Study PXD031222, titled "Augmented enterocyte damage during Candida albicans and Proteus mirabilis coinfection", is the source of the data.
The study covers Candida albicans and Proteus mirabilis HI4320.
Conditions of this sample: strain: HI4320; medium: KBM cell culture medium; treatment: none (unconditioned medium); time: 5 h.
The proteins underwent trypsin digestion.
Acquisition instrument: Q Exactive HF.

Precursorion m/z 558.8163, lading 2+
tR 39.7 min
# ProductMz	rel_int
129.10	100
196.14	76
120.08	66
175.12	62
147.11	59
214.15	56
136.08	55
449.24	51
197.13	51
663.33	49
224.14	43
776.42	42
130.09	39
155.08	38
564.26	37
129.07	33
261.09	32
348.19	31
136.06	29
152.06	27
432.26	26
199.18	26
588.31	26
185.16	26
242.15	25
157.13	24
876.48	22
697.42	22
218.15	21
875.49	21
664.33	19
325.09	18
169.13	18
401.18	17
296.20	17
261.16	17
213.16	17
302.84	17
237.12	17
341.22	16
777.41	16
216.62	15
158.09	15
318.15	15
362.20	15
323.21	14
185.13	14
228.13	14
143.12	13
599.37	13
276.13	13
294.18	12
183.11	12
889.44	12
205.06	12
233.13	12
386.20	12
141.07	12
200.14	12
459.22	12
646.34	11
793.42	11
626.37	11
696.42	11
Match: QLVIVDSGSAK
Est. probability: 0.99
Runners-up: none
Modified residues: none; Precursor error: -0.5 ppm; Share of listed intensity explained: 35%; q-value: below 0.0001; Protein match: Recombination-associated protein RdgC (rdgC, B4F2X9); Position in protein: 135-145
Marked peaks: y1 147.11, y2 218.15, y4 362.20, y5 449.24, y6 564.26, y7 663.33, y8 776.42, y9 875.49, b2 242.15, b3 341.22, y1-H2O 129.10, y1-NH3 130.09, y2-H2O 200.14, b2-H2O 224.14, b3-H2O 323.21, a2 214.15